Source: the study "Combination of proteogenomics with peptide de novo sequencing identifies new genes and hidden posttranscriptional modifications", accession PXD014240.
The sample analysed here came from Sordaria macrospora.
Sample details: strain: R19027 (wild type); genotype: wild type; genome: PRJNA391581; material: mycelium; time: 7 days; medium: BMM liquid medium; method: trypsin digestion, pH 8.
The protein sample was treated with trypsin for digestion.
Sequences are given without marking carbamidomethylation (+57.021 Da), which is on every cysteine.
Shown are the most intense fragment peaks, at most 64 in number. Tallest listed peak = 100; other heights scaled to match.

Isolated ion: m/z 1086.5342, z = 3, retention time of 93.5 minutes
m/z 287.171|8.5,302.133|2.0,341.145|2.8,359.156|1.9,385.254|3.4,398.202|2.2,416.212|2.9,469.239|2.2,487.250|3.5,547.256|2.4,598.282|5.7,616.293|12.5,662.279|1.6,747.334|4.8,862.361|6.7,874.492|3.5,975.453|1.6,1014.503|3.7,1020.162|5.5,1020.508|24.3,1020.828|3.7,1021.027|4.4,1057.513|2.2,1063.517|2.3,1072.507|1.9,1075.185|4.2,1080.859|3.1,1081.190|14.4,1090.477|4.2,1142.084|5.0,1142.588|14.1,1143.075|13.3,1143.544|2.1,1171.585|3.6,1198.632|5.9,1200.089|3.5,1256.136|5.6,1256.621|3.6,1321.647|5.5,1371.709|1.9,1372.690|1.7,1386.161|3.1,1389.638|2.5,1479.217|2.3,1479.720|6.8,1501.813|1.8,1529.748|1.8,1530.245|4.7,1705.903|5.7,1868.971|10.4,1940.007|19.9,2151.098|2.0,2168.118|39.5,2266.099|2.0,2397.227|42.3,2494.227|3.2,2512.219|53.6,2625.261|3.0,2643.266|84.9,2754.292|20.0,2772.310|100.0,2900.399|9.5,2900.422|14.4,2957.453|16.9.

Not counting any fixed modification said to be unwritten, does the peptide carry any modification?
The answer is no.

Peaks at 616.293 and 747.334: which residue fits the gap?
gap=131.041; residue=methionine (M); residue mass=131.040

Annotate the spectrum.
385.254 y3 | 874.492 y7 | 1501.813 y13 | 1705.903 y15 | 1868.971 y16 | 1940.007 y17 | 2168.118 y19 | 1142.084 y20^2 | 1198.632 y21^2 | 1256.136 y22^2 | 1321.647 y23^2 | 1386.161 y24^2 | 302.133 b3 | 359.156 b4 | 487.250 b5 | 616.293 b6 | 747.334 b7 | 862.361 b8 | 975.453 b9 | 1090.477 b10 | 1389.638 b13 | 1171.585 y10-NH3 | 1371.709 y12-NH3 | 2151.098 y19-NH3 | 2266.099 y20-NH3 | 2494.227 y22-NH3 | 2625.261 y23-NH3 | 2754.292 y24-NH3 | 341.145 b4-H2O | 469.239 b5-H2O | 598.282 b6-H2O | 1080.859 prec-NH3^3 | 287.171 TGK internal | 416.212 ETGK internal

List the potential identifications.
AETGKEMDLDEVAYGFLTVANETMTRPIR
Match confidence: 99%

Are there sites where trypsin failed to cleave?
1 missed: after K5.

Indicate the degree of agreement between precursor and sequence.
Theoretical m/z 1086.5321; mass error +2.0 ppm.

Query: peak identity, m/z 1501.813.
The ion y13 accounts for m/z 1501.813: the last 13 residues (LTVANETMTRPIR), charge 1+.

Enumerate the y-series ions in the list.
y3, y7, y13, y15, y16, y17, y19, y20, y21, y22, y23 and y24.